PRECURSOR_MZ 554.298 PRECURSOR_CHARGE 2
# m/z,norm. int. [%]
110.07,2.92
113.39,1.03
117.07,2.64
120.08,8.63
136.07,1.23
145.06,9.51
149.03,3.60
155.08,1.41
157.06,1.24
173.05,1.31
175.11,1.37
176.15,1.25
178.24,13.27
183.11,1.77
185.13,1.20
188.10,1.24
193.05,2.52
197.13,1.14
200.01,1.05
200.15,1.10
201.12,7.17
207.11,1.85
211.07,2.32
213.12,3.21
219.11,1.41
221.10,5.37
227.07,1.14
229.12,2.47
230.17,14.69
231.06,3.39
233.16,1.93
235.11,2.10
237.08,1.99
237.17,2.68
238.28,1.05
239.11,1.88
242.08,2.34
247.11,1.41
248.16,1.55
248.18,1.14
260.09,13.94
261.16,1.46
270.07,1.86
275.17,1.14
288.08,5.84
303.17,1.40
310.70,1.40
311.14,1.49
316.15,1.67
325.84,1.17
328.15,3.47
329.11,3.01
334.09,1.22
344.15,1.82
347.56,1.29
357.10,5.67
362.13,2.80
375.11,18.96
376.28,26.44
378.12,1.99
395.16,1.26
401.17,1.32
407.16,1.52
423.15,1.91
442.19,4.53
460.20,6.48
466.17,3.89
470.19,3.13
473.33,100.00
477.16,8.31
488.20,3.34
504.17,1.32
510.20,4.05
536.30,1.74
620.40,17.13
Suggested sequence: SGDDLFPK(+229.16)
Chance of being right: 99%
Modified residues: a TMT 6/10/11-plex tag on K8
Molecular formula: C47[13C]4H79N10[15N]O16
Theoretical neutral mass: 1106.5811 Da
Cleavages seen: 6 of 7
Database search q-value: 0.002
Protein's organism: Homo sapiens
Precursor neutral mass: 1106.581 Da
Matched peaks:
376.28 y1
473.33 y2
620.40 y3
145.06 b2
260.09 b3
375.11 b4
488.20 b5
242.08 b3-H2O
357.10 b4-H2O
470.19 b5-H2O
117.07 a2
460.20 a5
201.12 internal DL-CO
229.12 internal DL
231.06 internal DD
233.16 internal LF-CO
261.16 internal LF
288.08 internal GDD
344.15 internal DDL
401.17 internal GDDL
120.08 Imm-F
230.17 tag ion

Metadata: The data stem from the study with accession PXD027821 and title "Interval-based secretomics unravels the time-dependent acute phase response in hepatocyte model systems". The sample was sourced from Homo sapiens. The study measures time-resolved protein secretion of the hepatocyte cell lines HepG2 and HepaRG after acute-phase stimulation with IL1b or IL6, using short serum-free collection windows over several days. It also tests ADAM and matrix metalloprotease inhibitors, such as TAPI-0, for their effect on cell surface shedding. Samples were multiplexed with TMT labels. The sample: material: secretome (cell culture supernatant). The digest was prepared with trypsin. For these measurements the instrument was Q Exactive.